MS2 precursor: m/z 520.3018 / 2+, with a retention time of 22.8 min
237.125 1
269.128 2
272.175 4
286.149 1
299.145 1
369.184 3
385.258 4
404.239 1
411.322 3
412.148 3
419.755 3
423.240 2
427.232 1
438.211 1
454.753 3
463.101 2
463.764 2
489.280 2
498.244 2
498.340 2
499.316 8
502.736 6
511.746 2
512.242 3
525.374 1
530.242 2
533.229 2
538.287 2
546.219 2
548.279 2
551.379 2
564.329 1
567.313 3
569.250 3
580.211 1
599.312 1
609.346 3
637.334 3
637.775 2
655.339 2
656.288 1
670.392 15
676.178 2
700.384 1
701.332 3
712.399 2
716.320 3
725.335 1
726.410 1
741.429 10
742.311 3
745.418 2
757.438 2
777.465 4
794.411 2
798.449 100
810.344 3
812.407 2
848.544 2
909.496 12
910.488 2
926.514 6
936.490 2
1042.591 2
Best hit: IQGAGDLLPR
Posterior probability: 99%
Chemical formula: C45H78N14O14
Mass error: +6.6 ppm
Bond coverage: 8 of 9
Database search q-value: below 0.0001
Precursor neutral mass: 1038.589 Da
Matched peaks:
237.125 1 none
269.128 2 none
272.175 4 y2
286.149 1 none
299.145 1 none
369.184 3 none
385.258 4 y3
404.239 1 none
411.322 3 none
412.148 3 none
419.755 3 none
423.240 2 none
427.232 1 b5
438.211 1 none
454.753 3 y9-H2O++
463.101 2 none
463.764 2 y9++
489.280 2 none
498.244 2 none
498.340 2 y4
499.316 8 none
502.736 6 none
511.746 2 none
512.242 3 none
525.374 1 none
530.242 2 none
533.229 2 none
538.287 2 none
546.219 2 none
548.279 2 none
551.379 2 none
564.329 1 none
567.313 3 none
569.250 3 none
580.211 1 none
599.312 1 none
609.346 3 none
637.334 3 b7-H2O
637.775 2 none
655.339 2 b7
656.288 1 none
670.392 15 y6
676.178 2 none
700.384 1 none
701.332 3 none
712.399 2 none
716.320 3 none
725.335 1 none
726.410 1 none
741.429 10 y7
742.311 3 none
745.418 2 none
757.438 2 none
777.465 4 none
794.411 2 none
798.449 100 y8
810.344 3 none
812.407 2 none
848.544 2 none
909.496 12 y9-NH3
910.488 2 none
926.514 6 y9
936.490 2 none
1042.591 2 none

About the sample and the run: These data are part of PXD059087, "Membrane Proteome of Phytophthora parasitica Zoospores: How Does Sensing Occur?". The sample material stems from Phytophthora nicotianae. Sample conditions: material: zoospore flagella membrane fraction; time: zoospore stage; medium: V8 liquid medium, then 2% water agar for 7 days, zoospores released in water; extract: membrane-enriched (Mem-PER), SDS-PAGE gel band in-gel tryptic digest. Proteins were cut into peptides with trypsin. Recorded on timsTOF Pro.